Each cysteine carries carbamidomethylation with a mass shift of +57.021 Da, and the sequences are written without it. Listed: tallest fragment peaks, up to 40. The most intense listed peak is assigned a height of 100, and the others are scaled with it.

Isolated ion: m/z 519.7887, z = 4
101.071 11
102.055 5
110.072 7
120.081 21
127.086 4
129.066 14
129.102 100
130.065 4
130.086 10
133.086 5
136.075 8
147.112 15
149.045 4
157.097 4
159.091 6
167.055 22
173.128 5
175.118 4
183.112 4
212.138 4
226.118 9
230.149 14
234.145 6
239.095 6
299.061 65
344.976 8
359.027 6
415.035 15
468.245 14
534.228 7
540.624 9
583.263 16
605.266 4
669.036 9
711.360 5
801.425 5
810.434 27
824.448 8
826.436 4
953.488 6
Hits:
1. AGVTKPQTNLLELKN(+0.98)SFSK, probability 0.99
Mods: deamidation on N15
Precursor mass error: -0.3 ppm
Protein: Sperm-associated microtubule inner protein 4 (SPMIP4, Q8N865)
Taxon: Homo sapiens
Residues whose order the peaks leave open: V3-K5, P6-L11, K14-N15, S16-F17
Labelled peaks: 101.071 = a2 | 102.055 = imm(E) | 120.081 = imm(F) | 129.066 = b2 | 129.102 = y1-H2O | 130.086 = y1-NH3 | 147.112 = y1 | 234.145 = y2 | 468.245 = y4 | 540.624 = y14^3 | 669.036 = y18^3 | 711.360 = y6 | 801.425 = y14-H2O^2 | 810.434 = y14^2 | 824.448 = y7 | 953.488 = y8

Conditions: The sample was obtained from Homo sapiens. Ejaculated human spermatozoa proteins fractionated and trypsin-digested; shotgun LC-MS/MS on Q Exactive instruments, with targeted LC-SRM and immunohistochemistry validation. The peptides result from digestion with trypsin. Which fragmentation method? HCD.